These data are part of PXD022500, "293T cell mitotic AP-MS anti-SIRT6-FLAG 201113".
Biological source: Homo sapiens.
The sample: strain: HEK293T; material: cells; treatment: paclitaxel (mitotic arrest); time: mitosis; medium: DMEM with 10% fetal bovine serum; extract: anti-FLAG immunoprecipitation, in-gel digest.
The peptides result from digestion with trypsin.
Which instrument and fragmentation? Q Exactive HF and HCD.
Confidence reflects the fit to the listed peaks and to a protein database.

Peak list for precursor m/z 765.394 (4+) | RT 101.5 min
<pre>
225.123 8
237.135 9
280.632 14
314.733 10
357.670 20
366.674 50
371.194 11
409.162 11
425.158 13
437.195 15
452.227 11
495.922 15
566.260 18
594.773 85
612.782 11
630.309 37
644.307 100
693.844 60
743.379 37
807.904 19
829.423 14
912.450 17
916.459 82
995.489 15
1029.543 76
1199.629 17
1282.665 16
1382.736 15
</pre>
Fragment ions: 237.135 b2+, 280.632 b5++, 357.670 b7-H2O++, 366.674 b7++, 495.922 b14+++, 566.260 b10++, 594.773 b11++, 644.307 b12++, 693.844 b13++, 743.379 b14++, 829.423 y7+, 916.459 y8+, 1029.543 y9+
Sequences that fit:
1. HVDAHATLND[+57.0215]GVVVQVM[+15.9949]GLLSNNNQALR: 30%
Measured neutral mass: 3057.547 Da